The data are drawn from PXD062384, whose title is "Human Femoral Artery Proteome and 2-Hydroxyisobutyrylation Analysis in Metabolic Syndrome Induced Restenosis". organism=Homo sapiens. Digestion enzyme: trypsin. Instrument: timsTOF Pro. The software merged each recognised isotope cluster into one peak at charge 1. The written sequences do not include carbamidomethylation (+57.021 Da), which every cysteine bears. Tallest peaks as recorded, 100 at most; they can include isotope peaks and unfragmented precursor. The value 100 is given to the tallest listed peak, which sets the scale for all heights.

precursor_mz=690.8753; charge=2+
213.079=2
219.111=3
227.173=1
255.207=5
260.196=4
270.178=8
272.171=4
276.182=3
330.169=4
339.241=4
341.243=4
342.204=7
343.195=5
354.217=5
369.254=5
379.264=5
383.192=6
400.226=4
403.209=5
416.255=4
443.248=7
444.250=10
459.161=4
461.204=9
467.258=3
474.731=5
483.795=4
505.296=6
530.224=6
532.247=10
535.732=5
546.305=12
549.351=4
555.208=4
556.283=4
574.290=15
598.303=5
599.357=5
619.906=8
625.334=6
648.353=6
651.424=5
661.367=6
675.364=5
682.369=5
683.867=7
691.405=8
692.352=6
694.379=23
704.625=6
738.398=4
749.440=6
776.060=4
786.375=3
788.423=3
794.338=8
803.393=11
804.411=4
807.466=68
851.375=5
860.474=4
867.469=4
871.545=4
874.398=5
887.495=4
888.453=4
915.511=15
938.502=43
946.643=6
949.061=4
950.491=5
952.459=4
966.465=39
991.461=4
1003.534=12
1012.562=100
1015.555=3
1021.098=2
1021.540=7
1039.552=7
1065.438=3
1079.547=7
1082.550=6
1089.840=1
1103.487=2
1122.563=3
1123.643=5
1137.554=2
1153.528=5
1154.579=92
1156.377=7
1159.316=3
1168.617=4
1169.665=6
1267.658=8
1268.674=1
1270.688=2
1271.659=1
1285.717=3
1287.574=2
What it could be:
* IIDTMITDAFLK [99%]
Mods: none
Elemental formula: C63H105N13O19S
Monoisotopic mass: 1379.7370 Da
Error: -0.7 ppm
Intensity explained: 36%
Backbone bonds with an ion: 8 of 11
Observed mass: 1379.736 Da
Peptide ends: one end was not made by the enzyme
Residues whose order the peaks leave open: D8-F10, L11-K12
Assignments: 227.173 -> b2, 260.196 -> y2, 342.204 -> b3, 443.248 -> b4, 461.204 -> IDTM internal, 556.283 -> b5-H2O, 574.290 -> b5, 625.334 -> y11-H2O++, 682.369 -> parent-NH3++, 694.379 -> y6, 788.423 -> b7, 807.466 -> y7, 938.502 -> y8, 1021.540 -> y9-H2O, 1039.552 -> y9, 1137.554 -> y10-NH3, 1154.579 -> y10, 1267.658 -> y11